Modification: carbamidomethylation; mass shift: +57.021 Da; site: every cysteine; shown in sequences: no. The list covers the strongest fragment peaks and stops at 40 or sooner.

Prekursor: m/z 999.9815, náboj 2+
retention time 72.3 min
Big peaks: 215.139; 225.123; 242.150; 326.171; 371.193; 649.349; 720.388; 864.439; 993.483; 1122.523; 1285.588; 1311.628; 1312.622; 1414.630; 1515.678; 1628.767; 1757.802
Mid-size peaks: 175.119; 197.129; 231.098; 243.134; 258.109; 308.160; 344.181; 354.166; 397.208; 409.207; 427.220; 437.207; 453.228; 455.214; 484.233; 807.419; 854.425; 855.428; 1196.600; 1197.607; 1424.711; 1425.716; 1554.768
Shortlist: {"LQELTEYEEGSAPVFMR": "99%"}
Calculated monoisotopic mass: 1997.9404 Da
Mass error: +4.0 ppm
Backbone bonds with an ion: 13 of 16
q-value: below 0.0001
From protein: Type VI secretion protein IcmF (MXAN_4804, Q1D308)
Residues: 486-502
Species: Myxococcus xanthus
Precursor neutral mass: 1997.948 Da
Order taken from the database: L1-Q2, P13-V14, F15-M16
Peak identities: 175.119 -> y1 | 197.129 -> internal-PV | 215.139 -> internal-LT | 225.123 -> b2-NH3 | 231.098 -> internal-TE | 242.150 -> b2 | 243.134 -> internal-EL | 258.109 -> internal-QE | 326.171 -> internal-ELT-H2O | 344.181 -> internal-ELT | 354.166 -> b3-NH3 | 371.193 -> b3 | 453.228 -> y3 | 649.349 -> y5 | 720.388 -> y6 | 807.419 -> y7 | 864.439 -> y8 | 993.483 -> y9 | 1122.523 -> y10 | 1285.588 -> y11 | 1414.630 -> y12 | 1515.678 -> y13 | 1628.767 -> y14 | 1757.802 -> y15

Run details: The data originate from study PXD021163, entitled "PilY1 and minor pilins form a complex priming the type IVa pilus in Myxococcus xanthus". organism=Myxococcus xanthus DK 1622. Sample conditions: strain: DK1622 derivative. The proteins had been digested by trypsin. Recorded on Q Exactive.